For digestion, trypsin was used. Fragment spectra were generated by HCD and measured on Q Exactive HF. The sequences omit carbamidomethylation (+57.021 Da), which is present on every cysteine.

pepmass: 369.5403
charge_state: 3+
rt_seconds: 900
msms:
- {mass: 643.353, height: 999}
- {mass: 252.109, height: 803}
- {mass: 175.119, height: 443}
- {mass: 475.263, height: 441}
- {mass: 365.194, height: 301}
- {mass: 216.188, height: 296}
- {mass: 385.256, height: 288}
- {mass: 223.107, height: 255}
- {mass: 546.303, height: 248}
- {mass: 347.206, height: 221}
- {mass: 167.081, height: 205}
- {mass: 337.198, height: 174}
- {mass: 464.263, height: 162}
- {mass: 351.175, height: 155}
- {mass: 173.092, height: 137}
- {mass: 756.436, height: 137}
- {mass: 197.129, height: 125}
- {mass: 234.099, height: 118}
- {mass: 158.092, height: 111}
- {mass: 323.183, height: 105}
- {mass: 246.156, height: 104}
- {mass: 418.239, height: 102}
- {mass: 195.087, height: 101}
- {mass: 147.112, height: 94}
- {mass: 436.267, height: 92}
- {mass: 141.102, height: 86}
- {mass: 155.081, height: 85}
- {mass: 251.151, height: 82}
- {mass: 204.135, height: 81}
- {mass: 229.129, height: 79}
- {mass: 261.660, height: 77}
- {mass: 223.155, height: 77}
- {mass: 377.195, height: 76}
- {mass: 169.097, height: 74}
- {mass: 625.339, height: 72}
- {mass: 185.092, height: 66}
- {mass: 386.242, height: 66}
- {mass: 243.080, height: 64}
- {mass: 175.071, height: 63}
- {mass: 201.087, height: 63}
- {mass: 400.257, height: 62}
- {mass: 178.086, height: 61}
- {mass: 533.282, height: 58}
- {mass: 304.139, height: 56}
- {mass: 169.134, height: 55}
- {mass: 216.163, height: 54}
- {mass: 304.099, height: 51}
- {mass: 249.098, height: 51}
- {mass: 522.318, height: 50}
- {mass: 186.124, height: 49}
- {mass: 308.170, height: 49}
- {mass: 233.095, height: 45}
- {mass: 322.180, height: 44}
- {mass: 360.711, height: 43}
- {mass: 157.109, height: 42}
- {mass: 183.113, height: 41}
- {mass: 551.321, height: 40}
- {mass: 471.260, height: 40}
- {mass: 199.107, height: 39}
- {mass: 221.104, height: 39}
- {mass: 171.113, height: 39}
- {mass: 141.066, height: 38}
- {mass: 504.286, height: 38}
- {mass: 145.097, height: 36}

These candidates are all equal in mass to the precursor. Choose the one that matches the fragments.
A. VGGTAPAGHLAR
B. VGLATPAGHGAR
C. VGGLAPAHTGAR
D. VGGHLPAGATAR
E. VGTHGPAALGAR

Result: D, VGGHLPAGATAR. Counting the matched b and y ions gives 2 for A, 2 for B, 2 for C, 11 for D and 2 for E.

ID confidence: secure
Fragment assignments: 175.12 = y1 +R, 246.16 = y2 +A, 347.21 = y3 +T, 418.24 = y4 +A, 475.26 = y5 +G, 546.30 = y6 +A, 643.35 = y7 +P, 322.18 = y7^2+, 756.44 = y8 +L, 351.18 = b4, 464.26 = b5 +L, 157.11 = y1-H2O, 158.09 = y1-NH3, 229.13 = y2-NH3, 625.34 = y7-H2O, 186.12 = a3, 323.18 = a4, 436.27 = a5, 252.11 = internal GGH, 308.17 = internal GHL, 365.19 = internal GGHL